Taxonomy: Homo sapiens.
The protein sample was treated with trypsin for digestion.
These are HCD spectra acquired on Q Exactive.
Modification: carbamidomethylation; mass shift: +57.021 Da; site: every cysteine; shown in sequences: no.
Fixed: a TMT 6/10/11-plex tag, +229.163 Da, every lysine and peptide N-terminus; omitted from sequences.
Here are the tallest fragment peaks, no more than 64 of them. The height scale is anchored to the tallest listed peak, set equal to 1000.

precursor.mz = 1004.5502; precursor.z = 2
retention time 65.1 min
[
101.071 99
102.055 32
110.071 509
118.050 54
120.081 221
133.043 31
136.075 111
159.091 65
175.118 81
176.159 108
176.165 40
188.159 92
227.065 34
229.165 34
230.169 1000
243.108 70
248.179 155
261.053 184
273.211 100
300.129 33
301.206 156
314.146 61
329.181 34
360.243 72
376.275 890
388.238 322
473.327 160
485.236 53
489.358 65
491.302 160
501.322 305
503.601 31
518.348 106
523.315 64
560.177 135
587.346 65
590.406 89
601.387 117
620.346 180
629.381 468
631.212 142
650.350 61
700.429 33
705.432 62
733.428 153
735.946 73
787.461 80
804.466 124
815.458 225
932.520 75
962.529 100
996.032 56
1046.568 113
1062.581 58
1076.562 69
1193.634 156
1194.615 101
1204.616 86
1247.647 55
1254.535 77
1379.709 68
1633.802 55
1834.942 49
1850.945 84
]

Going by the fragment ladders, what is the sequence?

The precursor at m/z 1004.5502 with charge 2+ has a neutral mass of 2007.086 Da.

We read the y series from the C-terminus, starting from water plus a proton (19.018):
y1 376.275: +357.257 = K(+229.16)
y2 491.302: +115.027 = D
y3 620.346: +129.044 = E
y4 733.428: +113.082 = L/I
y5 804.466: +71.038 = A
y6 932.520: +128.054 = Q
y7 1046.568: +114.048 = N
y8 1193.634: +147.066 = F
y9 1379.709: +186.075 = W
From the end of the y ladder to the whole peptide (MH+): 628.38 = an unresolved gap

b series from the N-terminal end, starting value H+ (1.007):
b1 301.206: +300.199 = A with the terminal +229.16
b2 388.238: +87.032 = S
b3 501.322: +113.084 = L/I
b4 629.381: +128.059 = Q
b5 815.458: +186.077 = W
b6 962.529: +147.071 = F
b7 1076.562: +114.033 = N
b8 1204.616: +128.054 = Q

The matching peptide is ASLQWFNQALEDK; 2007.083 Da is its calculated mass. Caveat: nothing in these steps tells L from I.

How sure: confident, 99%
Explained peaks:
- 230.169: intact tag
- 376.275: y1
- 629.381: b4
- 388.238: b2
- 501.322: b3
- 815.458: b5
- 120.081: imm(F)
- 620.346: y3
- 473.327: a3
- 491.302: y2
- 301.206: b1
- 1193.634: y8
- 733.428: y4
- 804.466: y5
- 601.387: a4
- 1046.568: y7
- 273.211: a1
- 962.529: b6
- 101.071: imm(Q)
- 1204.616: b8
- 787.461: a5
- 932.520: y6
- 360.243: a2
- 243.108: internal NQ
- 1076.562: b7
- 1379.709: y9
- 159.091: imm(W)
- 314.146: internal NQA
- 996.032: precursor-NH3²⁺
- 329.181: internal SLQ
- 102.055: imm(E)